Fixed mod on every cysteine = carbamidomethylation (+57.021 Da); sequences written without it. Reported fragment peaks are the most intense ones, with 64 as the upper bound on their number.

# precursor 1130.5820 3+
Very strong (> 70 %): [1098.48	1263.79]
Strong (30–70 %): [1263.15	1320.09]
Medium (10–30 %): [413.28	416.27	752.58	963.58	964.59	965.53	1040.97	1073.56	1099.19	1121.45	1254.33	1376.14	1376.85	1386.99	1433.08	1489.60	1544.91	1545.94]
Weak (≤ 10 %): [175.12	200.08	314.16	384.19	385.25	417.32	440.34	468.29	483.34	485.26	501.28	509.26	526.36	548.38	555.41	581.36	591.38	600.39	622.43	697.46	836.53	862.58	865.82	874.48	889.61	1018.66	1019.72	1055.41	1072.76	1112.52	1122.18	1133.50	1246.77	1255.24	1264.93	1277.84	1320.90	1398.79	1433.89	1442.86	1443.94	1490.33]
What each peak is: y1 (175.12), y5 (591.38), y8 (889.61), y9 (1018.66), y10 (1133.50), y11 (1246.77), y24++ (1263.15), y25++ (1320.09), y26++ (1376.14), y27++ (1433.08), y28++ (1489.60), b2 (200.08), b3 (314.16), b4 (413.28), b5 (526.36), b7 (752.58), b21++ (1072.76), b28++ (1443.94), y24-H2O++ (1254.33), b5-NH3 (509.26), b6-NH3 (622.43), b25-H2O++ (1277.84), a4 (385.25), y9 isotope (1019.72)
Match: AQNVLLLLPPRAPEETGESGALDEAQVSEAER
Posterior probability: 99%
Other candidates: nothing close
Mods: none
Elemental formula: C144H237N41O53
Mass error: +3.9 ppm
Explained intensity: 35%
Protein: BOS complex subunit NCLN (TGME49_231130, S8EZY4)
Protein's organism: Toxoplasma gondii
Order not fixed by the main ion series: A1-Q2, P9-A21, A25-V27, E29-E31

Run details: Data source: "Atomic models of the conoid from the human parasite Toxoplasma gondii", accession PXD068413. In terms of species, the sample is from Toxoplasma gondii. Protein digestion was performed with trypsin. Instrument for these spectra: Orbitrap Eclipse. Expect fragment mass errors of up to 0.5 m/z.